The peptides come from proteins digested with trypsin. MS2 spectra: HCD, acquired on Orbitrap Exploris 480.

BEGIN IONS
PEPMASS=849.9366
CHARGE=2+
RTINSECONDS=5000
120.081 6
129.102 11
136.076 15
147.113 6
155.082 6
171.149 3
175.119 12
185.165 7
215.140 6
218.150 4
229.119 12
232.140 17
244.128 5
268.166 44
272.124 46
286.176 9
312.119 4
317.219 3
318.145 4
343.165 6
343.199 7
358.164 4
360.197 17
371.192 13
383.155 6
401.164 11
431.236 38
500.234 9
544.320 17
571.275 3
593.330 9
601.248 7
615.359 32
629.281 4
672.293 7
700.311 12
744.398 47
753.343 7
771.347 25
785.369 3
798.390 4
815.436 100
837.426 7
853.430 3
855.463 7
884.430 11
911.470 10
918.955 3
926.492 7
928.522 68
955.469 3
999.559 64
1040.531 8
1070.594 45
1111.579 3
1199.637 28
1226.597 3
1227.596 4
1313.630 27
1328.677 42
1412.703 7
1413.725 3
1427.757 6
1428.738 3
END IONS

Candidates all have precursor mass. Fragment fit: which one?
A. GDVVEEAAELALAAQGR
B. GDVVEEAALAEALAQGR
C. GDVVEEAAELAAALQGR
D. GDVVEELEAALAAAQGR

The answer is B, GDVVEEAALAEALAQGR. Number of matched b and y ions: 17 for A, 22 for B, 18 for C and 12 for D.

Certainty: 0.99
What each peak is: 175.12 [y1]; 229.12 [internal-VE]; 232.14 [y2]; 244.13 [a3]; 272.12 [b3]; 343.20 [a4]; 360.20 [y3]; 371.19 [b4]; 401.16 [internal-EEAA]; 431.24 [y4]; 500.23 [b5]; 544.32 [y5]; 615.36 [y6]; 629.28 [b6]; 700.31 [b7]; 744.40 [y7]; 753.34 [b8-H2O]; 771.35 [b8]; 815.44 [y8]; 884.43 [b9]; 928.52 [y9]; 955.47 [b10]; 999.56 [y10]; 1070.59 [y11]; 1199.64 [y12]; 1328.68 [y13]; 1427.76 [y14]